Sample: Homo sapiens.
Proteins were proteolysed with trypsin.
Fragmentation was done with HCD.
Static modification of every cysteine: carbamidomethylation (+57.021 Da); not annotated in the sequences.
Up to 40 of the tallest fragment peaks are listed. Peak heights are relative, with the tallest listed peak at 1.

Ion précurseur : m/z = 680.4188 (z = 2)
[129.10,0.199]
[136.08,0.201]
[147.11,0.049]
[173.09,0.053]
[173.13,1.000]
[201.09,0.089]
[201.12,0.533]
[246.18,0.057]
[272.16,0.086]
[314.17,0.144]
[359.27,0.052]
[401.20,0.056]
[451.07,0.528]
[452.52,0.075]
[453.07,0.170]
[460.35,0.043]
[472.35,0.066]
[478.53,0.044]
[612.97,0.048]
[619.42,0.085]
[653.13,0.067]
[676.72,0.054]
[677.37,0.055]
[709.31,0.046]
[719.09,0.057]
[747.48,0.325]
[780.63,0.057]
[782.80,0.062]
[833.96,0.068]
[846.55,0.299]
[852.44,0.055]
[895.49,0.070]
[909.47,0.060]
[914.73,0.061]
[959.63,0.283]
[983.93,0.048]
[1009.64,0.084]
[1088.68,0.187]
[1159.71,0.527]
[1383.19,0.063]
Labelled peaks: y1-H2O = 129.10, y1 = 147.11, int(AE-CO) = 173.09, a2 = 173.13, int(AE) = 201.09, b2 = 201.12, y2 = 246.18, b3 = 272.16, int(AEL) = 314.17, y3 = 359.27, b4 = 401.20, y4 = 472.35, y5 = 619.42, y6 = 747.48, y7 = 846.55, y8 = 959.63, y9 = 1088.68, y10 = 1159.71
Top hit: TVAELVQFLLVK, 0.99
Theoretical neutral mass: 1358.8173 Da
Precursor mass error: +4.2 ppm
Explained intensity: 67%
Cleavages seen: 10 of 11
From protein: Melanoma-associated antigen F1 (MAGEF1, Q9HAY2)
Protein positions: 79-90
Observed mass: 1358.823 Da